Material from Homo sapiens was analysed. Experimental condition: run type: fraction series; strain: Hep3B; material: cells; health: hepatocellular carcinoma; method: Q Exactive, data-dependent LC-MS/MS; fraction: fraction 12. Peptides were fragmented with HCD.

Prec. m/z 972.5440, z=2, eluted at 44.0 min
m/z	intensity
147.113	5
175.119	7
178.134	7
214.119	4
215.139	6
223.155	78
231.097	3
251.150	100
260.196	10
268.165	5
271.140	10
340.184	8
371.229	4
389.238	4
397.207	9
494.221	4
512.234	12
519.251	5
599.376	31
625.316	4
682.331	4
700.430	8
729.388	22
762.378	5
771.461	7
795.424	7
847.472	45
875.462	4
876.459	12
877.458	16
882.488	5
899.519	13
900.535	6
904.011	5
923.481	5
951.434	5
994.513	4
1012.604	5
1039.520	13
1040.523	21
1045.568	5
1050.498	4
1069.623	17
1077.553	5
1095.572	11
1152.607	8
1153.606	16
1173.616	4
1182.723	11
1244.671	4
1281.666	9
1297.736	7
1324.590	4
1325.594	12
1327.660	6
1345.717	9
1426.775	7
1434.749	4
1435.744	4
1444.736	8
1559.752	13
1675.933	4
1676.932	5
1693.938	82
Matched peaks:
m/z 147.113: y1
m/z 260.196: y2
m/z 389.238: y3
m/z 599.376: y5
m/z 700.430: y6
m/z 771.461: y7
m/z 899.519: y8
m/z 1012.604: y9
m/z 1069.623: y10
m/z 1297.736: y12
m/z 1426.775: y13
m/z 1693.938: y16
m/z 847.472: y16++
m/z 904.011: y17++
m/z 251.150: b2
m/z 762.378: b7
m/z 875.462: b8
m/z 1045.568: b10
m/z 1173.616: b11
m/z 1244.671: b12
m/z 1345.717: b13
m/z 371.229: y3-H2O
m/z 882.488: y8-NH3
m/z 1675.933: y16-H2O
m/z 223.155: a2
m/z 268.165: int. LPG
m/z 340.184: int. PLE
m/z 397.207: int. PGLE
m/z 512.234: int. PGLED
m/z 625.316: int. PGLEDL
m/z 1676.932: y16-H2O iso1
Interpretation: HLPGLEDLGIQATPLELK (99%)
Modified residues: none
Monoisotopic mass: 1943.0728 Da
Error: +0.3 ppm
Intensity explained: 65%
Bonds covered: 14 of 17
Protein: NADH dehydrogenase [ubiquinone] 1 alpha subcomplex subunit 9, mitochondrial (NDUFA9, Q16795)
Residues: 331-348
Observed mass: 1943.073 Da
Residues the ladder does not order: P3-L5, P14-L15
Another precursor seems to contribute: VNGIDYQLYFPITQDR, charge 2, m/z 971.49; its peaks: y1 175.119, b2 214.119, b3 271.140, y4 519.251, y6 729.388, y7 876.459, y8 1039.520, y9 1152.607